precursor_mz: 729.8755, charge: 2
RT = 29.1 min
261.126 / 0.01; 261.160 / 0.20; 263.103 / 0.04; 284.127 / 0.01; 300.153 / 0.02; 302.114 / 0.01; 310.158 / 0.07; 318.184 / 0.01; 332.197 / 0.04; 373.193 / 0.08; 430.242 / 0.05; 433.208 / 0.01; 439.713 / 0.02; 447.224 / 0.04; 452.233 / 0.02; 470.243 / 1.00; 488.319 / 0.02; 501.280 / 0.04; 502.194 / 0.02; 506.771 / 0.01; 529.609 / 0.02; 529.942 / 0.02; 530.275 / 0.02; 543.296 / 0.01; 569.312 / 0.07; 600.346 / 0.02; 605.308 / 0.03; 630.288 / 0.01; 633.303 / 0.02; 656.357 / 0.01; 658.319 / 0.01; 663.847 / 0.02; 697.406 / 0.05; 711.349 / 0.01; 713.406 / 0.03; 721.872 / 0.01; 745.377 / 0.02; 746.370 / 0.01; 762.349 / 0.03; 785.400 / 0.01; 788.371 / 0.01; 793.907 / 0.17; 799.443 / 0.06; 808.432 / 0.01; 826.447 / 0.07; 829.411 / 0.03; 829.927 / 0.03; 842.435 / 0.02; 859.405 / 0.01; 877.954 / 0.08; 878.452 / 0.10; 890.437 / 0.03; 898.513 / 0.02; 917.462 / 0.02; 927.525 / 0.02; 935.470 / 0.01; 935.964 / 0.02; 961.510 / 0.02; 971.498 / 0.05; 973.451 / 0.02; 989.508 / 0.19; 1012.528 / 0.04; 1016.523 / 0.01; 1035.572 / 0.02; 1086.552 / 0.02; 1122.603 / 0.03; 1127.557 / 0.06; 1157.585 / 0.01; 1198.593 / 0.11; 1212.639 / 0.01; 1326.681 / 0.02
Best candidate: not identified

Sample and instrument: Sampled organism(s): Myxococcus xanthus. Digestion enzyme: trypsin. Spectra from Orbitrap Exploris 480, fragmentation method HCD.